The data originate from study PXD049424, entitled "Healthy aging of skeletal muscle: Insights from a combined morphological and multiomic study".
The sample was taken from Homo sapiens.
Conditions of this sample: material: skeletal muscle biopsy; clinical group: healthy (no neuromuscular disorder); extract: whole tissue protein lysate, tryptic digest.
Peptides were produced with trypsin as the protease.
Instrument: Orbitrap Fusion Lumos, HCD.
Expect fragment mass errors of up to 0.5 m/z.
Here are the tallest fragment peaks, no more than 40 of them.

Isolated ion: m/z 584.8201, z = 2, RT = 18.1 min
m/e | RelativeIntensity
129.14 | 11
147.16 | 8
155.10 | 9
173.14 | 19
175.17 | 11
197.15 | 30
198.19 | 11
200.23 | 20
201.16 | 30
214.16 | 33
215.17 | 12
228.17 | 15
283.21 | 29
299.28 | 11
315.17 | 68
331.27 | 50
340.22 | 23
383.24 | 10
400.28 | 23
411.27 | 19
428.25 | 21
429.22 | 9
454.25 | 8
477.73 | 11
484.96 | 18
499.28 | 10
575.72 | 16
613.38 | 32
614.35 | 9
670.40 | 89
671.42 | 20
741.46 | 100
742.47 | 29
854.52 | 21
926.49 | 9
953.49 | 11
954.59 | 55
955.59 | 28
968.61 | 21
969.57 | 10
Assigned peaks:
| m/z | ion |
|---|---|
| 741.46 | y(8) |
| 670.40 | y(7) |
| 315.17 | b(3) |
| 331.27 | y(3) |
| 613.38 | y(6) |
| 201.16 | b(2) |
| 742.47 | y(8) M+1 |
| 400.28 | a(4) |
| 968.61 | y(10) |
| 428.25 | b(4) |
| 854.52 | y(9) |
| 671.42 | y(7) M+1 |
| 173.14 | a(2) |
| 411.27 | b(4)-NH3 |
| 484.96 | y(10)++ |
| 575.72 | precursor-H2O++ |
| 129.14 | y(1)-H2O |
| 499.28 | b(5) |
| 969.57 | y(10) M+1 |
| 614.35 | y(6) M+1 |
| 147.16 | y(1) |
Sequences that fit:
* AENLAGPGKPSK	high
PTMs: none
Precursor mass error: +0.7 ppm
Matched intensity: 64%
Bonds covered: 7 of 11
Observed mass: 1167.626 Da
Specificity: one end was not made by the enzyme